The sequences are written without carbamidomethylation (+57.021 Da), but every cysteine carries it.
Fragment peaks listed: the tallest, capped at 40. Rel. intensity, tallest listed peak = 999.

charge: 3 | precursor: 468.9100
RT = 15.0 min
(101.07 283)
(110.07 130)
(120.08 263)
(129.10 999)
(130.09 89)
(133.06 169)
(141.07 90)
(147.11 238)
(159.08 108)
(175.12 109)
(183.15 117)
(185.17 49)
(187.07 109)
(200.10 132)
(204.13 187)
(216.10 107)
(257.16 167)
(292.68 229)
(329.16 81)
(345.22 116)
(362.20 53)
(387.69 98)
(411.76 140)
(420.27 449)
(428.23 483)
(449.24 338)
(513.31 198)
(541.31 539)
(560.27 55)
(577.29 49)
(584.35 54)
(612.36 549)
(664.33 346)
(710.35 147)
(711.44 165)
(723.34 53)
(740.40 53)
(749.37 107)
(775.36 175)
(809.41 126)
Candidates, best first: {"GRDVIAQSQSGTGK at M+1": 0.85}
Modified residues: none | Bonds covered: 10 of 13 | Source protein: Eukaryotic initiation factor 4A-III (EIF4A3, P38919) | Protein positions: 75-88 | Order taken from the database: G1-D3, G11-T12
Labelled peaks: 147.11 y1; 204.13 y2; 362.20 y4; 449.24 y5; 577.29 y6; 664.33 y7; 329.16 b3; 428.23 b4; 541.31 b5; 612.36 b6; 740.40 b7; 129.10 y1-H2O; 130.09 y1-NH3; 560.27 y6-NH3; 775.36 y8-NH3; 387.69 y8-H2O++; 513.31 a5; 584.35 a6; 141.07 internal-GT-H2O; 159.08 internal-GT; 200.10 internal-AQ; 216.10 internal-QS; 101.07 immonium Q

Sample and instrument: Source species: Homo sapiens. Recorded for this sample: material: erythroid cells differentiated from umbilical cord blood; fraction: SCX fraction 3; method: label-free, Q Exactive. Proteolytic enzyme: trypsin. The fragments were produced by HCD.